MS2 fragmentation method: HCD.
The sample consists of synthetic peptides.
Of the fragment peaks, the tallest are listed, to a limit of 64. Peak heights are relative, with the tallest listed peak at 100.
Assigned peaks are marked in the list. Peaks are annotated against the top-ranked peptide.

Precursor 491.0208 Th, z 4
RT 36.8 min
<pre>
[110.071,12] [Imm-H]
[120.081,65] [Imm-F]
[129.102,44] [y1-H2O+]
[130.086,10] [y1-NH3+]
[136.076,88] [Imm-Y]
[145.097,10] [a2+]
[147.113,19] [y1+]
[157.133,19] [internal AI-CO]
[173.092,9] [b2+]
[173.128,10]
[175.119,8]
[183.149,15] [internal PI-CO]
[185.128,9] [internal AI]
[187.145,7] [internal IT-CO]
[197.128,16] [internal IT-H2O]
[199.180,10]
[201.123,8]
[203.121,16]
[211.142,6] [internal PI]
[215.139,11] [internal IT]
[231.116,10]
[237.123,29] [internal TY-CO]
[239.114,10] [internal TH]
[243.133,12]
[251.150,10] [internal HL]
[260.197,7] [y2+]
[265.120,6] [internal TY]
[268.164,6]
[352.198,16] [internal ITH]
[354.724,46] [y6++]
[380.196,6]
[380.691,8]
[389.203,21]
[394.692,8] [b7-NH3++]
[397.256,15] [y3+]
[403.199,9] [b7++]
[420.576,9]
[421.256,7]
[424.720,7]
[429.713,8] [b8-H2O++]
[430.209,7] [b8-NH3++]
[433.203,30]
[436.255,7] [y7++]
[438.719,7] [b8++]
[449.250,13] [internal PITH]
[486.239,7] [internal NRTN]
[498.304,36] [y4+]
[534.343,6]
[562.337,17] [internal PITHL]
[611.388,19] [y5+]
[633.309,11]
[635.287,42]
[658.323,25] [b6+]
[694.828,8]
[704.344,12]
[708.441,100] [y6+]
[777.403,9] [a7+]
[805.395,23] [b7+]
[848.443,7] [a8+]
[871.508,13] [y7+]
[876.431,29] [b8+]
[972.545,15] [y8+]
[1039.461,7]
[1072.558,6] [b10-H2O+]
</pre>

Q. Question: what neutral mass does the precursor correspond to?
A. 1960.054 Da, found by subtracting 1.00728 from the m/z and multiplying the difference by 4.

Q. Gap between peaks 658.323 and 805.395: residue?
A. With a residue mass of 147.068, phenylalanine (F) matches the gap of 147.072.

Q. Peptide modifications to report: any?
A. No, nothing to report.

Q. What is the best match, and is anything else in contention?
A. ATNRTNFAITYPITHLK - 99%

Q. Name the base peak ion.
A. The peak at m/z 708.441 is the ion y6+, which here means the last 6 residues (PITHLK), charge 1+.

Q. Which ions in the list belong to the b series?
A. b2, b6, b7 and b8.